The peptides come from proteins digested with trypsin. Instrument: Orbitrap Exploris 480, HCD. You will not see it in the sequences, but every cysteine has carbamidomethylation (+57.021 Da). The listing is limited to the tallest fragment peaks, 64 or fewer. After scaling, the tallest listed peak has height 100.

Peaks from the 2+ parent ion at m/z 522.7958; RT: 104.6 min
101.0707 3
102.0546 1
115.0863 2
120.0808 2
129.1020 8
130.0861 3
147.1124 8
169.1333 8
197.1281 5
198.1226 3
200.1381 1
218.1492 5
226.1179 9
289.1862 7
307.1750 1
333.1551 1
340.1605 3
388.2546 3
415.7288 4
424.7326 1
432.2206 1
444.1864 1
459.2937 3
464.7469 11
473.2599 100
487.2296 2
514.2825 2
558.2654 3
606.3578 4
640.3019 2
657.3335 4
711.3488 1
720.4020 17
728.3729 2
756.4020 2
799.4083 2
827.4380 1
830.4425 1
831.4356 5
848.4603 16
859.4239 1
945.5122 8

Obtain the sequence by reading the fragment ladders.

The uncharged mass of the precursor at m/z 522.7958 (2+) is 1043.577 Da.

y ions: C-terminus first, starting mass water plus a proton (19.018):
y1 147.1124: +128.0946 = K
y2 218.1492: +71.0368 = A
y3 289.1862: +71.0370 = A
y4 388.2546: +99.0684 = V
y5 459.2937: +71.0391 = A
y6 606.3578: +147.0641 = F
y7 720.4020: +114.0442 = N
y8 848.4603: +128.0583 = Q
y9 945.5122: +97.0519 = P
MH+ exceeds the last y ion by 99.07, corresponding to V

The b ladder begins at 1.007 (a proton) and is read from the N-terminus:
b2 197.1281: +196.1208 = tentatively P + V, order unknown
b 657.3335: +460.2054 = a gap that this step does not resolve
b 756.4020: +99.0685 = V
b 827.4380: +71.0360 = A
From: last b ion; to: whole peptide (MH+ - H2O); difference: 199.14 = tentatively A + K, order unknown

So the match is VPQNFAVAAK, and its mass works out to 1043.576 Da.

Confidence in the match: confident, 99%
Peak assignments:
- 147.11: y1
- 218.15: y2
- 289.19: y3
- 388.25: y4
- 459.29: y5
- 606.36: y6
- 720.40: y7
- 848.46: y8
- 424.73: y8(2+)
- 945.51: y9
- 473.26: y9(2+)
- 197.13: b2
- 657.33: b6
- 756.40: b7
- 827.44: b8
- 129.10: y1-H2O
- 130.09: y1-NH3
- 200.14: y2-H2O
- 831.44: y8-NH3
- 464.75: y9-NH3(2+)
- 307.18: b3-H2O
- 640.30: b6-NH3
- 169.13: a2
- 514.28: parent-NH3(2+)
- 198.12: internal PQ-CO
- 226.12: internal PQ
- 333.16: internal NFA
- 340.16: internal PQN
- 432.22: internal NFAV
- 487.23: internal PQNF
- 558.27: internal PQNFA
- 101.07: imm(Q)
- 120.08: imm(F)